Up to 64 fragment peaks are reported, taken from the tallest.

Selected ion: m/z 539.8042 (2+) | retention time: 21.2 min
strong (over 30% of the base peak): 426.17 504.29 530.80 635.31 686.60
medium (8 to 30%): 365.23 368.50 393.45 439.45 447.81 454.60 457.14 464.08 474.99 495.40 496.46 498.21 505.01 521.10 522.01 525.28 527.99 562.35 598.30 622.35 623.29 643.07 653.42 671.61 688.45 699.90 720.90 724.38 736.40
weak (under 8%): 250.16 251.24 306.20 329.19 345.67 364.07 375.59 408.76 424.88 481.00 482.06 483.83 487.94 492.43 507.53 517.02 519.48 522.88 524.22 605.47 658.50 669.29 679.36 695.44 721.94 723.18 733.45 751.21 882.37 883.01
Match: GLQTGPVPPGR
Reliability: almost certain
Close rivals: -
Chemical formula: C47H79N15O14
Theoretical neutral mass: 1077.5931 Da
Explained intensity: 30%
Source protein: G-rich sequence factor 1 (GRSF1, Q12849)
Residues: 65-75
Neutral mass: 1077.594 Da
Residues the ladder does not order: G1-T4, P9-R11
Peak annotations: y3 329.19; y4 426.17; b5 457.14; y5 525.28; precursor-H2O++ 530.80; y6 622.35; y6 isotope 623.29; b7-H2O 635.31; b7 653.42; y7 679.36; b8-NH3 733.45

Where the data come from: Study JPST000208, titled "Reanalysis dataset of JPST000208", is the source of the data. Species sampled: Homo sapiens. Conditions of this sample: material: cultured cells; health: colorectal cancer; mixed cell lines: SW480 (non-metastatic) and SW620 (metastatic). The digest was prepared with trypsin. Mass spectrometer used: LTQ Orbitrap Velos. Fragment masses are of low resolution, good to about 0.5 m/z.